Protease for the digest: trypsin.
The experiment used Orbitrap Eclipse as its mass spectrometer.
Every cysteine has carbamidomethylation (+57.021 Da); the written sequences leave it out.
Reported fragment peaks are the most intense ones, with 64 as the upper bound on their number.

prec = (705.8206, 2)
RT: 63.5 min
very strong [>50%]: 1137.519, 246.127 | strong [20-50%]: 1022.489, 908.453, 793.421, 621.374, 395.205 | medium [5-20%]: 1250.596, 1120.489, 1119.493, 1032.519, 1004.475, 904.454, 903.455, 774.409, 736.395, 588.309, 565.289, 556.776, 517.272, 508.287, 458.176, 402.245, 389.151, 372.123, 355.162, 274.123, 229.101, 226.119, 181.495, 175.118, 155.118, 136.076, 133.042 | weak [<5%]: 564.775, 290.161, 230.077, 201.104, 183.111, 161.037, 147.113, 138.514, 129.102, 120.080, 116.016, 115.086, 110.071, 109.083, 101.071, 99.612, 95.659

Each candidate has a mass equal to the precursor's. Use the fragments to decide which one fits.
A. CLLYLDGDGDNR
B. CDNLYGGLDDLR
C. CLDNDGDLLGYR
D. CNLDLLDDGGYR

Select C (CLDNDGDLLGYR). Ion matches (b and y): 4 for A, 3 for B, 12 for C and 4 for D.

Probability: 99%
Fragment assignments: 133.042: a1, 136.076: imm Y, 175.118: y1, 230.077: int DN, 246.127: a2, 274.123: b2, 389.151: b3, 395.205: y3, 508.287: y4, 621.374: y5, 736.395: y6, 793.421: y7, 908.453: y8, 1004.475: y9-H2O, 1022.489: y9, 1119.493: y10-H2O, 1120.489: y10-NH3, 1137.519: y10, 1250.596: y11